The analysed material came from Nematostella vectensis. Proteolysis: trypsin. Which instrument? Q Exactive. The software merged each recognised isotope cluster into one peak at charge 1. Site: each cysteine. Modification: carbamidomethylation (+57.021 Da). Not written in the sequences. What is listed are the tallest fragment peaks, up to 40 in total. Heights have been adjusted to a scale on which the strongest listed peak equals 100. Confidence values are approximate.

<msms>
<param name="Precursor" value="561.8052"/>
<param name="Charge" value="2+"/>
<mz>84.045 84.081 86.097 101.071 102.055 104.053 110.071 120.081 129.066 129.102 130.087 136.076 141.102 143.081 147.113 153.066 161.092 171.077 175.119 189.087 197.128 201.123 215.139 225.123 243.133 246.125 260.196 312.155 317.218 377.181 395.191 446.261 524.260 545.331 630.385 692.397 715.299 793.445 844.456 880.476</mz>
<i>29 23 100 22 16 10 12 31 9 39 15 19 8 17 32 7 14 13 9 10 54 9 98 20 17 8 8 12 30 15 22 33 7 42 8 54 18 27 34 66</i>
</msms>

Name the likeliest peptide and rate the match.
ELSTFVEGLK (secure)

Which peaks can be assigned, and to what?
m/z 86.097: imm L/I
m/z 215.139: a2
m/z 880.476: y8
m/z 692.397: y6
m/z 545.331: y5
m/z 129.102: y1-H2O
m/z 446.261: y4
m/z 147.113: y1
m/z 120.081: imm F
m/z 317.218: y3
m/z 84.045: imm E-H2O
m/z 793.445: y7
m/z 84.081: imm K-NH3
m/z 225.123: b2-H2O
m/z 243.133: b2
m/z 102.055: a1
m/z 130.087: y1-NH3
m/z 161.092: internal-ST-CO
m/z 171.077: internal-ST-H2O
m/z 312.155: b3-H2O
m/z 189.087: internal-ST
m/z 201.123: internal-LS
m/z 260.196: y2

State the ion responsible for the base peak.
mz=86.097; ion=imm L/I; description=the immonium ion of leucine or isoleucine

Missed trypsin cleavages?
No, none.

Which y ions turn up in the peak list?
y1, y2, y3, y4, y5, y6, y7 and y8.